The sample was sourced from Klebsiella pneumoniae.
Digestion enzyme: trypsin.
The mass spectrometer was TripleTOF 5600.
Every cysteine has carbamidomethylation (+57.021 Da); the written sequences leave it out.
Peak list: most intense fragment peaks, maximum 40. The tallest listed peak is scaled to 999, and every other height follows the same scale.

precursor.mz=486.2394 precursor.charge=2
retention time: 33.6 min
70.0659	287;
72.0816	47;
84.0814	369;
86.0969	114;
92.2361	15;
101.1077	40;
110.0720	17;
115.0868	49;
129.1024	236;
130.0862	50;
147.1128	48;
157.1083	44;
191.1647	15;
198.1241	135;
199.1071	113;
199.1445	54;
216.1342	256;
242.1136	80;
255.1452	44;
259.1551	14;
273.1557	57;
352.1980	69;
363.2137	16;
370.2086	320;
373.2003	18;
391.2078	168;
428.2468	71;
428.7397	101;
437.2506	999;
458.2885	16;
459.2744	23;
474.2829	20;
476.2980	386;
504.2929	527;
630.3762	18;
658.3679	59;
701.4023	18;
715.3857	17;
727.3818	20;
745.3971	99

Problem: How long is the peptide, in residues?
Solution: 8 residues in total.

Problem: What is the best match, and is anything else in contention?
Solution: RFSIPGS(+79.97)K
Reliability: 0.99

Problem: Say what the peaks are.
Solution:
437.25 precursor-H3PO4++
504.29 b4
476.30 a4
84.08 imm. K-NH3
370.21 y4-H3PO4
70.07 imm. P
216.13 y2-H3PO4
129.10 y1-H2O
391.21 b3
86.10 imm. L/I
658.37 b6
273.16 y3-H3PO4
130.09 y1-NH3
147.11 y1
101.11 imm. K
727.38 b7-H3PO4
373.20 b3-H2O
630.38 a6
363.21 a3

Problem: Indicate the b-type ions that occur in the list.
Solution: b3, b4 and b6.

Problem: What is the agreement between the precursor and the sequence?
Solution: The error is +0.5 ppm relative to the theoretical m/z of 486.2391.

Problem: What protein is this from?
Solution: Large ribosomal subunit protein bL31 (rpmE, A6TGC6), residues 63 to 70.